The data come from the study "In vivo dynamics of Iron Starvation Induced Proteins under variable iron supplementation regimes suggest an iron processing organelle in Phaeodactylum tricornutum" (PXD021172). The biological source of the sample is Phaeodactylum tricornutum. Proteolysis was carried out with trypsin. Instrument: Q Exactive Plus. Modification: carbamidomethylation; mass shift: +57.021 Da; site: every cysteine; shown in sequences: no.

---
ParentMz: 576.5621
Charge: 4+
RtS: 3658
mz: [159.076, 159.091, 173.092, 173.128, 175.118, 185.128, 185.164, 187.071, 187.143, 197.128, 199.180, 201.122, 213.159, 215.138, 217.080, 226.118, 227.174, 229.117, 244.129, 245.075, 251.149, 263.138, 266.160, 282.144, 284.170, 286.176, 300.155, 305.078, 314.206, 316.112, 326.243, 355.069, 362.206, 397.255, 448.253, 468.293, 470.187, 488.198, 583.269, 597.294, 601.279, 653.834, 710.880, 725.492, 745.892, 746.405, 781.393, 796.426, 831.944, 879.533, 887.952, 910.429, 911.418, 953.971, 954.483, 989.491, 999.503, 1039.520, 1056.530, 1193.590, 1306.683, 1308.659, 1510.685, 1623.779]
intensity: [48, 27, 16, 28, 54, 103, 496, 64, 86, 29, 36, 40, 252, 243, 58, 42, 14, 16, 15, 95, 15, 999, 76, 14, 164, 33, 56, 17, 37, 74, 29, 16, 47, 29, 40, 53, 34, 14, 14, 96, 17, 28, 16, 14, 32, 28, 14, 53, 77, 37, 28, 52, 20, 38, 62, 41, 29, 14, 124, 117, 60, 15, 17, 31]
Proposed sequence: IVLADEATALLHGSDSLEAIHK
Est. probability: 99%
Not ruled out: none in contention
Mods: none | Formula: C101H167N27O34 | Mass error: +1.0 ppm | Intensity explained: 45% | Bond coverage: 13 of 21 | Measured neutral mass: 2302.219 Da | Residues the ladder does not order: I1-V2, D5-E6, A9-L10, S14-E18, H21-K22
What each peak is: {"284.170": "y2 +HK", "397.255": "y3 +I", "468.293": "y4 +A", "999.503": "y9", "1056.530": "y10 +G", "1193.590": "y11 +H", "597.294": "y11^2", "1306.683": "y12 +L", "653.834": "y12^2", "745.892": "y14^2 +AL", "796.426": "y15^2 +T", "831.944": "y16^2 +A", "953.971": "y18^2 +DE", "989.491": "y19^2 +A", "213.159": "b2 +IV", "326.243": "b3 +L", "266.160": "y2-18", "1039.520": "y10-17", "887.952": "y17-17^2", "185.164": "a2", "226.118": "internal-ATA-18", "244.129": "internal-ATA", "286.176": "internal-TAL", "300.155": "internal-LAD", "316.112": "internal-ADE"}